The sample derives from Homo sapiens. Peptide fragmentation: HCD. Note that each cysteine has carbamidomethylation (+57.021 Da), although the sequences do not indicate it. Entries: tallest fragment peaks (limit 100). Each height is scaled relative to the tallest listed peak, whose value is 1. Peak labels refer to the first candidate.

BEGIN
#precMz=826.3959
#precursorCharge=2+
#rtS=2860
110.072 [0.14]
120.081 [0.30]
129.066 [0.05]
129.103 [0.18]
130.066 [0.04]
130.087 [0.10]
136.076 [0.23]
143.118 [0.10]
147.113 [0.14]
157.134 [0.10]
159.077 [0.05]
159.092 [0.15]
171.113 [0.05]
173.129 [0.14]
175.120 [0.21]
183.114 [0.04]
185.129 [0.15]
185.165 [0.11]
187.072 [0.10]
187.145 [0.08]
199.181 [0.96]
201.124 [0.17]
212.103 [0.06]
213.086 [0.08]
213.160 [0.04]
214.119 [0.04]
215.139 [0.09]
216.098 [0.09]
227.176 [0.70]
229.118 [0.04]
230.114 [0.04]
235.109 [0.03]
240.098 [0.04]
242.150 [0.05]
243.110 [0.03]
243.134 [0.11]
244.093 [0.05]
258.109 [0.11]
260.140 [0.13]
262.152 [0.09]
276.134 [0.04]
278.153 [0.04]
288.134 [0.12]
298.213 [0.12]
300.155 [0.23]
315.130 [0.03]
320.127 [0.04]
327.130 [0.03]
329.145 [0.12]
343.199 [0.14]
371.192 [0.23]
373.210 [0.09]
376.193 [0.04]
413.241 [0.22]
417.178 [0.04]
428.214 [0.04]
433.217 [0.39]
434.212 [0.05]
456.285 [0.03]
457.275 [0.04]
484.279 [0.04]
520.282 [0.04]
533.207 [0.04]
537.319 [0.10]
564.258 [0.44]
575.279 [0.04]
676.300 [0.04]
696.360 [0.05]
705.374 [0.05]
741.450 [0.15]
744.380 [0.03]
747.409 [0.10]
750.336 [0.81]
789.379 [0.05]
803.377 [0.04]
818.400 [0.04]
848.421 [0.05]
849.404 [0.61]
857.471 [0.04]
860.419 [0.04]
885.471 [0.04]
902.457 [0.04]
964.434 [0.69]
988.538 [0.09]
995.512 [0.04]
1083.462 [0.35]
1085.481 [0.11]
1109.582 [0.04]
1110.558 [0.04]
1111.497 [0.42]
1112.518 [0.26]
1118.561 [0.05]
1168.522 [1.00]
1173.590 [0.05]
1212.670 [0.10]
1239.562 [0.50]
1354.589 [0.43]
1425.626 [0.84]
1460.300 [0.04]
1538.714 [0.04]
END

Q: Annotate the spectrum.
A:
mz,ion
175.12,y1
262.15,y2
376.19,y3
433.22,y4
564.26,y5
750.34,y6
849.40,y7
964.43,y8
1111.50,y9
1168.52,y10
1239.56,y11
1354.59,y12
1425.63,y13
1538.71,y14
227.18,b2
298.21,b3
413.24,b4
484.28,b5
902.46,b9
199.18,a2
456.29,a5
129.07,internal-AG
157.13,internal-LA-CO
159.08,internal-AD-CO
185.13,internal-LA
187.07,internal-AD
244.09,internal-DAG
258.11,internal-ADA
276.13,internal-AGF
300.16,internal-LAD
315.13,internal-ADAG
320.13,internal-GFD
371.19,internal-LADA
120.08,imm. F
159.09,imm. W

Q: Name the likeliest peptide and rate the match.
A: ILADAGFDVWMGNSR (0.99)

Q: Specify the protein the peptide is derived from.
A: Lysosomal acid lipase/cholesteryl ester hydrolase (LIPA, P38571), residues 107 to 121; it is shared, with other genes numbering 1.

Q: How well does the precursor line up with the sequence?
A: The mass error is -3.1 ppm, as the calculated m/z is 826.3985.